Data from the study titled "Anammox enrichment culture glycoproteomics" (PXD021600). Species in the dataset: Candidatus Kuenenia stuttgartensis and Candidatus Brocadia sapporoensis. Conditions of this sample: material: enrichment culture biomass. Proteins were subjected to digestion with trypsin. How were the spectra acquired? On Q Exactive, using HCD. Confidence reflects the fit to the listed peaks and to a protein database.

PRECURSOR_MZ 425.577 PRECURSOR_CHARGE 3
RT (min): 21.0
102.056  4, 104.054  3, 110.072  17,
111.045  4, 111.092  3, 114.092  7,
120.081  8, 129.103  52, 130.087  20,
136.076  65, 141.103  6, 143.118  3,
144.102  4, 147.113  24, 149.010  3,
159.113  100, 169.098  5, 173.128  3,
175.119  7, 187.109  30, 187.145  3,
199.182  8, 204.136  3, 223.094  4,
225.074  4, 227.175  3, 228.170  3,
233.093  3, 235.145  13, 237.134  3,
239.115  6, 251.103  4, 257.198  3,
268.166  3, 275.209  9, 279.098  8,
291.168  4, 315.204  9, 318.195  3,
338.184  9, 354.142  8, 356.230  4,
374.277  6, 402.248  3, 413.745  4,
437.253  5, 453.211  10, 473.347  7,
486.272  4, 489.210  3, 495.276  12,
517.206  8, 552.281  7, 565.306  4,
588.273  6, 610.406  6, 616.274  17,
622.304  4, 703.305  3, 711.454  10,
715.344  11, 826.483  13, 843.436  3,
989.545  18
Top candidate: VSVYDTHVVKK
How sure: 99%
Competing matches: none
Elemental formula: C58H95N15O17 | Calculated monoisotopic mass: 1273.7030 Da | Bond coverage: 9 of 10 | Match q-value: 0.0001 | Order taken from the database: V1-S2
Marked peaks: a2 (159.11), immonium Y (136.08), y1-H2O (129.10), b2 (187.11), y1 (147.11), y1-NH3 (130.09), y8 (989.55), immonium H (110.07), y7 (826.48), y8++ (495.28), y6 (711.45), internal DTHV (453.21), internal THV (338.18), y2 (275.21), internal YDTH (517.21), internal DTH (354.14), internal YD (279.10), y4 (473.35), y3 (374.28), internal TH (239.12), y5 (610.41), internal THVV (437.25), b2-H2O (169.10), y8-H2O++ (486.27), internal YD-CO (251.10), y7++ (413.75), y6++ (356.23), internal VK (228.17), internal HV (237.13), y2-H2O (257.20), b3-H2O (268.17)